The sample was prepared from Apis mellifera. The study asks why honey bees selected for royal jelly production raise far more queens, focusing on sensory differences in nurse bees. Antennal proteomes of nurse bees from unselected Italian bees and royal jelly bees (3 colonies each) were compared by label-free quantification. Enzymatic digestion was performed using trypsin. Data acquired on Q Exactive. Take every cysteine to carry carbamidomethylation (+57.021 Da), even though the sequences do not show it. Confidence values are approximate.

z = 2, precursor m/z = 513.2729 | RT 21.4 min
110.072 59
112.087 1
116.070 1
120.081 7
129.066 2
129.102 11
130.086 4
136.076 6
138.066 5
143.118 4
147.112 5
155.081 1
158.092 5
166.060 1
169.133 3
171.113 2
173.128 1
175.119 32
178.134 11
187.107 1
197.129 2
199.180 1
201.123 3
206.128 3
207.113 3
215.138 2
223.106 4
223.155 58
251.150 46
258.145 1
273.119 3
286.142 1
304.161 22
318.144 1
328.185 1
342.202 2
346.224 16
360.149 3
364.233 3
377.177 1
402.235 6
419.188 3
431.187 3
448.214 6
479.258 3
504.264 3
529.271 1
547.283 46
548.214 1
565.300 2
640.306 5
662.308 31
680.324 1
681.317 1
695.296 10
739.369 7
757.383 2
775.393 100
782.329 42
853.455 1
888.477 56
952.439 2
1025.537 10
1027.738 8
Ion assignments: 175.119 y(1), 377.177 y(3), 448.214 y(4), 547.283 y(5), 662.308 y(6), 775.393 y(7), 888.477 y(8), 251.150 b(2), 364.233 b(3), 479.258 b(4), 158.092 y(1)-NH3, 273.119 y(2)-NH3, 360.149 y(3)-NH3, 431.187 y(4)-NH3, 529.271 y(5)-H2O, 757.383 y(7)-H2O, 346.224 b(3)-H2O, 223.155 a(2), 504.264 precursor-H2O++, 1025.537 precursor, 143.118 internal VA-CO, 171.113 internal VA, 258.145 internal VAS, 328.185 internal IDV, 342.202 internal LID, 110.072 Imm-H, 112.087 Imm-R-NH3
Suggested sequence: HLIDVASDR (99%)
Precursor error: +1.1 ppm | Share of listed intensity explained: 72% | Cleavages seen: 7 of 8 | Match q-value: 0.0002 | Protein: Carboxylic ester hydrolase (Jhe, Q76LA5) | Organism: Apis mellifera | Precursor neutral mass: 1024.531 Da